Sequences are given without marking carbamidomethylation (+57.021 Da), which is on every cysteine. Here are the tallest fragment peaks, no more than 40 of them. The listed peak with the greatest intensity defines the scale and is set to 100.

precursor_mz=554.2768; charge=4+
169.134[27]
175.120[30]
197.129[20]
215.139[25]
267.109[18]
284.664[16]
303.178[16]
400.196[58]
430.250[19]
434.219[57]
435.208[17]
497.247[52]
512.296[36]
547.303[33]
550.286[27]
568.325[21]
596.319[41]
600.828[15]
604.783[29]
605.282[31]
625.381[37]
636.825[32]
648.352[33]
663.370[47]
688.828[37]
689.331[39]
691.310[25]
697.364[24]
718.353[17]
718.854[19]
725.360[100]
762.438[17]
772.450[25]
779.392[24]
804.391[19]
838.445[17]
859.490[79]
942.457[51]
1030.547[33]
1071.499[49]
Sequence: NREPVELPAHEYMTLMQR
Probability correct: 0.99
Formula: C95H152N28O29S2 | Calculated mass: 2213.0721 Da | Mass error: +2.7 ppm | Share of listed intensity explained: 69% | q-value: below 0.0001 | Species: Gibberella zeae
Peak labels:
169.134[27] internal PV-CO
175.120[30] y1
197.129[20] internal PV
215.139[25] internal TL
267.109[18] internal HE
284.664[16] ?
303.178[16] y2
400.196[58] b3
430.250[19] ?
434.219[57] y3
435.208[17] ?
497.247[52] b4
512.296[36] ?
547.303[33] y4
550.286[27] ?
568.325[21] a5
596.319[41] b5
600.828[15] ?
604.783[29] y9^2
605.282[31] y9^2 isotope
625.381[37] ?
636.825[32] b11^2
648.352[33] y5
663.370[47] ?
688.828[37] y11^2
689.331[39] y11^2 isotope
691.310[25] ?
697.364[24] a6
718.353[17] b12^2
718.854[19] b12^2 isotope
725.360[100] b6
762.438[17] ?
772.450[25] ?
779.392[24] y6
804.391[19] ?
838.445[17] b7
859.490[79] ?
942.457[51] y7
1030.547[33] ?
1071.499[49] y8

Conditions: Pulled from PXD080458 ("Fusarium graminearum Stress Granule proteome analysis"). The sample is from Fusarium graminearum. Sample details: extract: stress granule-enriched fraction. The proteins underwent trypsin digestion. Spectrometer: Q Exactive.